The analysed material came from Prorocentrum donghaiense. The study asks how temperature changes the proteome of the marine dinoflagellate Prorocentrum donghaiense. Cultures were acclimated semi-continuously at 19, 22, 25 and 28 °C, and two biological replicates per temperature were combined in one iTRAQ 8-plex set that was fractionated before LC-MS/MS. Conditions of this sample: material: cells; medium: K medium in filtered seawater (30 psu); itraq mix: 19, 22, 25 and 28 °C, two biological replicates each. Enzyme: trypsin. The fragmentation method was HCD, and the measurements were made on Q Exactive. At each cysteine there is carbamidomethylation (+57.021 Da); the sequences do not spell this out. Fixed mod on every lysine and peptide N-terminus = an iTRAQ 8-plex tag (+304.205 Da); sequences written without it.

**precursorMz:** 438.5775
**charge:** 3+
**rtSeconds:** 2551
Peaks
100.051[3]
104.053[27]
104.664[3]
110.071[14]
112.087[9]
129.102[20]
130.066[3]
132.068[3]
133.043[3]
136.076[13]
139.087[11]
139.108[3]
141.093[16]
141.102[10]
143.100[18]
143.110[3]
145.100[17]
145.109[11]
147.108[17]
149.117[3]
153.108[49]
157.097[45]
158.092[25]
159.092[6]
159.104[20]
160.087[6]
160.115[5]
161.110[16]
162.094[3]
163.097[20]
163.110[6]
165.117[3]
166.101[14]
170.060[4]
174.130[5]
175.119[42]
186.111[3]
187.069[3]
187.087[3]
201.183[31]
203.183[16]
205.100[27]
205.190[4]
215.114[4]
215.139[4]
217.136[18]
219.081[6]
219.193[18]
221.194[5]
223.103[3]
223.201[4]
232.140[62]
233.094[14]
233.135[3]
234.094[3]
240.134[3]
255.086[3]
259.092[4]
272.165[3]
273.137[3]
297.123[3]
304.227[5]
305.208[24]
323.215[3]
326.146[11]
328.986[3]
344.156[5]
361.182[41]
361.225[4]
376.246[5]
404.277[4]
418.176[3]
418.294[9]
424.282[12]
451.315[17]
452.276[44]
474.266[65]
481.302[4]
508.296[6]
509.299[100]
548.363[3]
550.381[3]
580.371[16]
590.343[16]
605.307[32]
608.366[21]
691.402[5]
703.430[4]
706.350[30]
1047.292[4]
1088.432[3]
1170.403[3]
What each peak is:
509.30 b2
474.27 y4
232.14 y2
157.10 int(GV)
452.28 b1
175.12 y1
361.18 y3
605.31 y5
706.35 y6
104.05 imm. M
205.10 int(TM-CO)
158.09 y1-NH3
608.37 b3
129.10 int(GV-CO)
580.37 a3
233.09 int(TM)
424.28 a1
112.09 imm. R-NH3
691.40 b4-H2O
344.16 y3-NH3
215.11 y2-NH3
481.30 a2
187.07 int(EG)
Peptide: FGVTMIEGR - very high
Modifications: only the fixed ones
Precursor error: -0.7 ppm
Bond coverage: 8 of 8
Observed mass: 1312.711 Da
Residues the ladder does not order: none